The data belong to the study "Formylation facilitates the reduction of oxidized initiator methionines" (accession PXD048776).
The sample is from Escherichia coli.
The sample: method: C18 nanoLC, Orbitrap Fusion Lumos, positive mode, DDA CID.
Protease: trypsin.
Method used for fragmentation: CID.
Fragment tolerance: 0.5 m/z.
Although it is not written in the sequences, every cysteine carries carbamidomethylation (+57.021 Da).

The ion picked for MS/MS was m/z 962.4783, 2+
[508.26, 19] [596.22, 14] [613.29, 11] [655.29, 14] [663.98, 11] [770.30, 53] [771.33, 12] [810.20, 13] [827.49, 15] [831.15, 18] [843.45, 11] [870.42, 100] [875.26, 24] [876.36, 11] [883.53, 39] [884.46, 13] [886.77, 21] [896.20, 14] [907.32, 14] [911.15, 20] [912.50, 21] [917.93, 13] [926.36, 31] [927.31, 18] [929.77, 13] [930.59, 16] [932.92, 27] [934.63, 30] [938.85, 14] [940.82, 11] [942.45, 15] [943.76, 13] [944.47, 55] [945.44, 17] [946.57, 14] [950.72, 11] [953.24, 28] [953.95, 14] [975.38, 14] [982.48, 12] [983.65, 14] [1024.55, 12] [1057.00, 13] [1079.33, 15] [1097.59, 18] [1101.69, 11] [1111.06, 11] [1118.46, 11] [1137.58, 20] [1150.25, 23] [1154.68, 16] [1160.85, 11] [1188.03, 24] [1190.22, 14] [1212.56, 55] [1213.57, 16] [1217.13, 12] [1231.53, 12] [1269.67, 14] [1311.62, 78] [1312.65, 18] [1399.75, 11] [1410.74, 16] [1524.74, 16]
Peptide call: LTNANVVDDVIDFM[+31.9898]LGR
Est. probability: 85%
Calculated monoisotopic mass: 1922.9408 Da
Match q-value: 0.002
Measured neutral mass: 1922.942 Da
Order not fixed by the main ion series: L1-A4, M14-R17
Peaks accounted for: 1311.62 is y11, 1212.56 is y10, 770.30 is y6, 883.53 is y7, 1137.58 is b11-NH3, 508.26 is y4, 1097.59 is y9, 1312.65 is y11 13C, 1213.57 is y10 13C, 1410.74 is y12, 1524.74 is y13, 1154.68 is b11, 827.49 is b8, 942.45 is b9, 1269.67 is b12, 596.22 is b6-NH3, 655.29 is y5, 884.46 is y7 13C, 1024.55 is b10-NH3, 771.33 is y6 13C, 982.48 is y8, 1399.75 is b13-NH3, 613.29 is b6